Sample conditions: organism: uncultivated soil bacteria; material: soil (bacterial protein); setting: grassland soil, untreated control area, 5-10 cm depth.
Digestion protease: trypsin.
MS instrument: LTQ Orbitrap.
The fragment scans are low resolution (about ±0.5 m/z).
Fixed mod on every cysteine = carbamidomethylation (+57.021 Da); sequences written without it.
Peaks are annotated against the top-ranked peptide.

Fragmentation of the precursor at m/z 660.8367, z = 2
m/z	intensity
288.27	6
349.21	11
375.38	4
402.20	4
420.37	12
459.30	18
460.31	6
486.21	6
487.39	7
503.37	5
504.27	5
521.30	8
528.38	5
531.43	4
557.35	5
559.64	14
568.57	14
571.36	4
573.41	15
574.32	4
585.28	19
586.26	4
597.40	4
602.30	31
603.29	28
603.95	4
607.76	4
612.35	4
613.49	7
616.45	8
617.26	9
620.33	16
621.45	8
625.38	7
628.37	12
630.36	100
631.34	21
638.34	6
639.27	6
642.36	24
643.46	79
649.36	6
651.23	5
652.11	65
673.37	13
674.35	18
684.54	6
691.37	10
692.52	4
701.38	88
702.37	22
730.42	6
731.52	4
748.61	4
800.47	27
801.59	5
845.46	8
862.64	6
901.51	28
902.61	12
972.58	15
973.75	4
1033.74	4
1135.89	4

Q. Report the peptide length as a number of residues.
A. The peptide has 13 residues.

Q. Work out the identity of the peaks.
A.
288.27 → y2
459.30 → y4
573.41 → y5
630.36 → y6
701.38 → y7
800.47 → y8
901.51 → y9
972.58 → y10
568.57 → y11²⁺
625.38 → y12²⁺
349.21 → b3
420.37 → b4
521.30 → b5
620.33 → b6
691.37 → b7
612.35 → y6-H2O
616.45 → y12-H2O²⁺
503.37 → b5-H2O
602.30 → b6-H2O
673.37 → b7-H2O
674.35 → b7-NH3
730.42 → b8-H2O
845.46 → b9-NH3
652.11 → parent-H2O²⁺
460.31 → y4 13C
574.32 → y5 13C
621.45 → b6 13C
631.34 → y6 13C
692.52 → b7 13C
702.37 → y7 13C
801.59 → y8 13C
902.61 → y9 13C
973.75 → y10 13C

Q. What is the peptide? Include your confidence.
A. ANYATVAGNGNLR
Probability: 99%
Lower-ranked matches: nothing close

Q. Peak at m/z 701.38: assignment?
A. That peak, m/z 701.38, is y7: the last 7 residues (AGNGNLR), charge 1+.

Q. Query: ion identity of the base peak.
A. You are looking at y6 at m/z 630.36, which corresponds to the last 6 residues (GNGNLR), charge 1+.

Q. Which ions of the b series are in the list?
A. b3, b4, b5, b6 and b7.

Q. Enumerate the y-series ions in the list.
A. y2, y4, y5, y6, y7, y8, y9, y10, y11 and y12.